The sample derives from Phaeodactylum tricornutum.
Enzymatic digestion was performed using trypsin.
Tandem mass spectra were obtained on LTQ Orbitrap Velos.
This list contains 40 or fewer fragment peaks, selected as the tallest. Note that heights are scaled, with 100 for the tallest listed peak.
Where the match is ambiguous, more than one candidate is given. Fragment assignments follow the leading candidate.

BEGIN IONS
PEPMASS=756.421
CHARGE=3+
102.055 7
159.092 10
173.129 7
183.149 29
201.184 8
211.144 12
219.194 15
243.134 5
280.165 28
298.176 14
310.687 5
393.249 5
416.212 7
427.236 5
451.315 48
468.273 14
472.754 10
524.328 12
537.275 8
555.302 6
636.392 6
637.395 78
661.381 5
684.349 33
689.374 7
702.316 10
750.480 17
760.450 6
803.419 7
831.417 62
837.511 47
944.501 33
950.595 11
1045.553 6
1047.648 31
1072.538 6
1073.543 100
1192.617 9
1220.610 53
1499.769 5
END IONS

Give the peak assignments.
451.315 = y1, 637.395 = y2, 750.480 = y3, 837.511 = y4, 950.595 = y5, 1047.648 = y6, 524.328 = y6^2, 468.273 = b1, 555.302 = b2, 684.349 = b3, 831.417 = b4, 944.501 = b5, 1073.543 = b6, 1220.610 = b7, 310.687 = y2-17^2, 1499.769 = b10-18, 803.419 = a4, 1045.553 = a6, 1192.617 = a7, 183.149 = int(PI-28), 211.144 = int(PI), 243.134 = int(IE), 280.165 = int(PIS-18), 298.176 = int(PIS), 102.055 = imm. E, 159.092 = imm. W

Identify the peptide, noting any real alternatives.
[+304.2054]-YSEFIEFPISIWK[+304.2054]
Match probability: 99%

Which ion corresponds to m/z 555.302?
The ion b2 gives the peak at m/z 555.302; it corresponds to the first 2 residues (YS), charge 1+.

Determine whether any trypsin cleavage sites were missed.
None were missed.

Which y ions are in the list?
y1, y2, y3, y4, y5 and y6.

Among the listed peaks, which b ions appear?
b1, b2, b3, b4, b5, b6 and b7.